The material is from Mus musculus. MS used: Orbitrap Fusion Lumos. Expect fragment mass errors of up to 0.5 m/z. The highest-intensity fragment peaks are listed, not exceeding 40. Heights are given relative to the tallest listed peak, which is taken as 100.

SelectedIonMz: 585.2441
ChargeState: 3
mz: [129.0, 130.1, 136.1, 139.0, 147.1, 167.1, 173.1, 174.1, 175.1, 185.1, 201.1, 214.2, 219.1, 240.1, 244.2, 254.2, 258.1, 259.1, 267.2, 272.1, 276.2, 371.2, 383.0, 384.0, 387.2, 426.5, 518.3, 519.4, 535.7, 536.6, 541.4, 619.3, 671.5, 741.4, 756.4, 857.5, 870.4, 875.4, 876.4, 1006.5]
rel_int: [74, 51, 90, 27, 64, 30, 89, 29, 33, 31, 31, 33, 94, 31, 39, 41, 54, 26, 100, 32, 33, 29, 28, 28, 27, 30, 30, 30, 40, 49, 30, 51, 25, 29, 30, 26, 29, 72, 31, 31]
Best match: SPSES[Phospho]AEETHTLEEK (confidence 60%); else S[Phospho]PSESAEETHTLEEK (confidence 15%); else SPSESAEET[Phospho]HTLEEK (confidence 15%); else SPS[Phospho]ESAEETHTLEEK (confidence 10%)
The fragments leave the site open.
Peak labels (first sequence):
129.0: y1-H2O
139.0: y2++
147.1: y1
167.1: b2-H2O
185.1: b2
244.2: a3
272.1: b3
276.2: y2
387.2: y3-H2O
518.3: y4
519.4: b10-H3PO4++
619.3: y5
756.4: y6
857.5: y7